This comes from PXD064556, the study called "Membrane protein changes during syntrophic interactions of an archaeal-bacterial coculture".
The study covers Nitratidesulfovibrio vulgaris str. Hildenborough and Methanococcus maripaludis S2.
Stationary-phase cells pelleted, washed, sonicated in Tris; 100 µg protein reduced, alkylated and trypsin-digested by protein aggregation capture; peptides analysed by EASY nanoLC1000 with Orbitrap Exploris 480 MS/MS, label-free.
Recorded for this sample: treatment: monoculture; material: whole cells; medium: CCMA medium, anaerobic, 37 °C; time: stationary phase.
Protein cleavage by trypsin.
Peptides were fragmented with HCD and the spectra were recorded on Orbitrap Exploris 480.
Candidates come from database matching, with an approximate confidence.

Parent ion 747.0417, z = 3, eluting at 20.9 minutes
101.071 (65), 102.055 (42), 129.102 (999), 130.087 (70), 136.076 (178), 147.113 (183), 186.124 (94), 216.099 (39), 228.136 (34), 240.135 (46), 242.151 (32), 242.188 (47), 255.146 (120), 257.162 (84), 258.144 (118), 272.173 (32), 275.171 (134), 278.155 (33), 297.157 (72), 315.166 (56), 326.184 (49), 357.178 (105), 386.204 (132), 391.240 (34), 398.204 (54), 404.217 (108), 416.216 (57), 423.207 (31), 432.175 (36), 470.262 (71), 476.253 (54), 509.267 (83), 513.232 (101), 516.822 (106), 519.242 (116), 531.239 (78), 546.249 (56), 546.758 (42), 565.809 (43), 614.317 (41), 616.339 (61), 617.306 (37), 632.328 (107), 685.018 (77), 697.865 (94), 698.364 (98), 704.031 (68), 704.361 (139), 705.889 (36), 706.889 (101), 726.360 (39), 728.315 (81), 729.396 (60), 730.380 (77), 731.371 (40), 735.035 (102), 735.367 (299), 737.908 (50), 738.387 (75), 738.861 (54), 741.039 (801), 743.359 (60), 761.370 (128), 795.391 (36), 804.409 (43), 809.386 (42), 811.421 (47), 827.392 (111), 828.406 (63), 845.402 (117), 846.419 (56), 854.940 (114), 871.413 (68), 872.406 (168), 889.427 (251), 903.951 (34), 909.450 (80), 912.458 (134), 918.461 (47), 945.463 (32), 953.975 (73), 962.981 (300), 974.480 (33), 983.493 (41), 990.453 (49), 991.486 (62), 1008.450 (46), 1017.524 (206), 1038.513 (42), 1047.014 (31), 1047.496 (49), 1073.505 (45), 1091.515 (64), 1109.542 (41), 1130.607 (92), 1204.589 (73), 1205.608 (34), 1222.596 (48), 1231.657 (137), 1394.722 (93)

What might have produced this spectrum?
* EGKTDSQVYTLKQEIDEQK, 0.99

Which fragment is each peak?
101.071 = imm(Q), 102.055 = a1, 129.102 = y1-H2O, 130.087 = y1-NH3, 136.076 = imm(Y), 147.113 = y1, 186.124 = int(GK), 216.099 = int(SQ), 228.136 = int(QV), 242.188 = int(LK), 257.162 = y2-H2O, 258.144 = y2-NH3, 275.171 = y2, 297.157 = b3-H2O, 315.166 = b3, 386.204 = y3-H2O, 398.204 = b4-H2O, 404.217 = y3, 416.216 = b4, 423.207 = b8(2+), 432.175 = int(TDSQ), 509.267 = y8(2+), 513.232 = b5-H2O, 519.242 = y4, 531.239 = b5, 546.249 = b10-H2O(2+), 565.809 = y9(2+), 614.317 = y5-H2O, 616.339 = y10(2+), 632.328 = y5, 685.018 = y17(3+), 697.865 = y11(2+), 698.364 = y11(2+) isotope, 704.031 = y18(3+), 704.361 = y18(3+) isotope, 728.315 = b7-H2O, 731.371 = b13-NH3(2+), 738.387 = y12-H2O(2+), 741.039 = precursor-H2O(3+), 743.359 = y6-H2O, 761.370 = y6, 795.391 = b14-H2O(2+), 804.409 = b14(2+), 811.421 = y13(2+), 827.392 = b8-H2O, 845.402 = b8, 846.419 = y14-NH3(2+), 854.940 = y14(2+), 871.413 = y7-H2O, 872.406 = y7-NH3, 889.427 = y7, 903.951 = y15-NH3(2+), 909.450 = b16-H2O(2+), 912.458 = y15(2+), 918.461 = b16(2+), 953.975 = y16-H2O(2+), 962.981 = y16(2+), 974.480 = b17-NH3(2+), 990.453 = b9-H2O, 1017.524 = y8, 1047.014 = b18(2+), 1091.515 = b10-H2O, 1130.607 = y9, 1204.589 = b11-H2O, 1222.596 = b11, 1231.657 = y10, 1394.722 = y11